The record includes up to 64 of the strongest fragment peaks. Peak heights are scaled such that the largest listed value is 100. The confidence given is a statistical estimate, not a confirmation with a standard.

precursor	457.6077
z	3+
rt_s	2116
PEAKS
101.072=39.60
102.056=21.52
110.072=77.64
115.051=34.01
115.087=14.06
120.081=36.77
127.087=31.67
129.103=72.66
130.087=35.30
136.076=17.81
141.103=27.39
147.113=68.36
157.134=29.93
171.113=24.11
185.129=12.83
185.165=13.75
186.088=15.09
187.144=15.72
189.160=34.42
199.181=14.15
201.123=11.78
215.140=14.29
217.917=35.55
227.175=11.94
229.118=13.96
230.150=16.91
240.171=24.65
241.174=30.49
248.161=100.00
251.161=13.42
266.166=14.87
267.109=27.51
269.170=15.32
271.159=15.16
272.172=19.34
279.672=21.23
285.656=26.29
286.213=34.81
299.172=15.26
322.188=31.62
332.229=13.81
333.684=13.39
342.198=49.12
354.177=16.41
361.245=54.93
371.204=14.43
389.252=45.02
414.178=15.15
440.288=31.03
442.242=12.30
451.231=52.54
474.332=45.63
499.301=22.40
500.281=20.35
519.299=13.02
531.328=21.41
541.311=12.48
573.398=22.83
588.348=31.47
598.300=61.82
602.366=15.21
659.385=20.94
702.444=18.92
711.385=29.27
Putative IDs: {"LGQK(gg)QEVIITK": "very high, 99%"}
Modifications: a diglycine remnant of ubiquitin on K4; Monoisotopic mass: 1369.7929 Da; Error: +6.1 ppm; Bond coverage: 9 of 10; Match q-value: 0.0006; Taxon: Homo sapiens; Observed mass: 1369.801 Da; Residues the ladder does not order: L1-G2
Fragment assignments: 147.113 = y1, 248.161 = y2, 361.245 = y3, 474.332 = y4, 573.398 = y5, 702.444 = y6, 171.113 = b2, 299.172 = b3, 541.311 = b4, 271.159 = b4²⁺, 129.103 = y1-H2O, 130.087 = y1-NH3, 230.150 = y2-H2O, 101.072 = imm. Q, 102.056 = imm. E

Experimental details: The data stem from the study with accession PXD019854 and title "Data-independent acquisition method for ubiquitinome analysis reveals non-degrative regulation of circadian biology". This one is from Homo sapiens. The study develops a data-independent acquisition workflow for antibody-enriched diGly (ubiquitin remnant) peptides and applies it to TNF signaling and the circadian ubiquitinome in human cell lines. Recorded for this sample: strain: U2OS; material: cells; treatment: MG132 (proteasome inhibitor); dose: 10 µM; time: 4 h; medium: DMEM with 10% fetal bovine serum; extract: diGly (K-ε-GG) antibody enrichment; fraction: pool P1. Protease for the digest: trypsin. Instrument: Q Exactive; fragmentation: HCD.